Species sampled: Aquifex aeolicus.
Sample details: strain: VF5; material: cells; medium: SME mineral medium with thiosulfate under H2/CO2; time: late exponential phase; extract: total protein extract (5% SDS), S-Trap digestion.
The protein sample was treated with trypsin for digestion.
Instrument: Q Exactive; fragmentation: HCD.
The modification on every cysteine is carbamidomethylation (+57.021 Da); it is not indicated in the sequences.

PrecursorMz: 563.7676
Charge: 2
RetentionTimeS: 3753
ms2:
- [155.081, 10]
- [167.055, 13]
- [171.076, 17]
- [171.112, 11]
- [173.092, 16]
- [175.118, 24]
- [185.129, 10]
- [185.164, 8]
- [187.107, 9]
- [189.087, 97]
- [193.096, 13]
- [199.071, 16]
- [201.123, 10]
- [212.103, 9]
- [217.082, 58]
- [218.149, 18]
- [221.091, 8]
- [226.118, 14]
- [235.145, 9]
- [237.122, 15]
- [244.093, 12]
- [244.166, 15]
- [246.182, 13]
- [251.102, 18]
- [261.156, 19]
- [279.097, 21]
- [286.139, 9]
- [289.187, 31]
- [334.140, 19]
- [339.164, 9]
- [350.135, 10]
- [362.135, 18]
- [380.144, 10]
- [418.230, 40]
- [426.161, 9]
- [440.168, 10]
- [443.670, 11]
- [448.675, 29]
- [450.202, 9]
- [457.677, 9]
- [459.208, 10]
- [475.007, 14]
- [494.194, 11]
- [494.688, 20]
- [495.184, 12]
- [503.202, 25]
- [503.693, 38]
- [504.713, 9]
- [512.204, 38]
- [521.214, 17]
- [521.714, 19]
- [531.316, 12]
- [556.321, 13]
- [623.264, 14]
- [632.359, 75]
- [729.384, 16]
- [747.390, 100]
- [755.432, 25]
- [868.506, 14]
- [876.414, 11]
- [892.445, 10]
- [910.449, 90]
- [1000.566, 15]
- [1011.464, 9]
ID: DTYDTIEAAK
Estimated confidence: 99%
Intensity explained: 49%
Backbone bonds with an ion: 7 of 9
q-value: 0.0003
From protein: Nicotinate phosphoribosyltransferase (aq_1056, O67155)
Position in protein: 227-236
Termini: one end was not made by the enzyme
Residues the ladder does not order: D1-T2, A9-K10
Annotation: a2 = 189.087, b2-18 = 199.071, y2-17 = 201.123, b2 = 217.082, y2 = 218.149, int YD-28 = 251.102, int YD = 279.097, y3 = 289.187, b3-18 = 362.135, b3 = 380.144, y4 = 418.230, int DTIE = 459.208, y5 = 531.316, y6 = 632.359, y7-18 = 729.384, y7 = 747.390, y8-18 = 892.445, y8 = 910.449